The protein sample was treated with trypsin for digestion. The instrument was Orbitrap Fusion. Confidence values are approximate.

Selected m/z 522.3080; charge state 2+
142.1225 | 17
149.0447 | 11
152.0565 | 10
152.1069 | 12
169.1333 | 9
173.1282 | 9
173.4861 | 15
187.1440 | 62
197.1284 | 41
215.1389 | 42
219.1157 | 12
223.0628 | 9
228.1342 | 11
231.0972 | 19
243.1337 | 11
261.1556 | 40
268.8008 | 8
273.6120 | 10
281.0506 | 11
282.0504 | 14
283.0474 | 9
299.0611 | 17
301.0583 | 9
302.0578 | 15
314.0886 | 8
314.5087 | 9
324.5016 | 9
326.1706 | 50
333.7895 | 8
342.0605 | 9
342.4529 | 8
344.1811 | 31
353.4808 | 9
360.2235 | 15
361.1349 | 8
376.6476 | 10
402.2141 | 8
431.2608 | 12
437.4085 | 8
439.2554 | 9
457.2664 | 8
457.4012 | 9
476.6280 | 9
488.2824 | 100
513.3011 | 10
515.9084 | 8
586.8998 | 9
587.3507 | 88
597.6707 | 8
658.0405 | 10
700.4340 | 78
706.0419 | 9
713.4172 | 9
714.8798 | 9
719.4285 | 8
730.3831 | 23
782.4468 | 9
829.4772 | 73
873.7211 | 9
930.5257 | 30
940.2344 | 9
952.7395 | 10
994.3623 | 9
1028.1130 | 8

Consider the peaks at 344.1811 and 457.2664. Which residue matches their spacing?
gap=113.0853; residue=leucine or isoleucine (L/I); residue mass=113.0841

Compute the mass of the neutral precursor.
1042.601 Da, which is the difference m/z − 1.00728 multiplied by 2.

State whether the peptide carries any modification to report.
No modifications to list.

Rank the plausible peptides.
LTELVGAVGGK
Estimated probability: 99%

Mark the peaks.
y3 261.1556
y4 360.2235
y5 431.2608
y6 488.2824
y7 587.3507
y8 700.4340
y9 829.4772
y10 930.5257
b2 215.1389
b3 344.1811
b4 457.2664
b2-H2O 197.1284
b3-H2O 326.1706
b4-H2O 439.2554
a2 187.1440
p-H2O^2 513.3011
int VGA 228.1342
int TE 231.0972
int EL 243.1337

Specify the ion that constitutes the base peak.
For m/z 488.2824, the assignment is y6: the last 6 residues (GAVGGK), charge 1+.

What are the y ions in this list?
y3, y4, y5, y6, y7, y8, y9 and y10.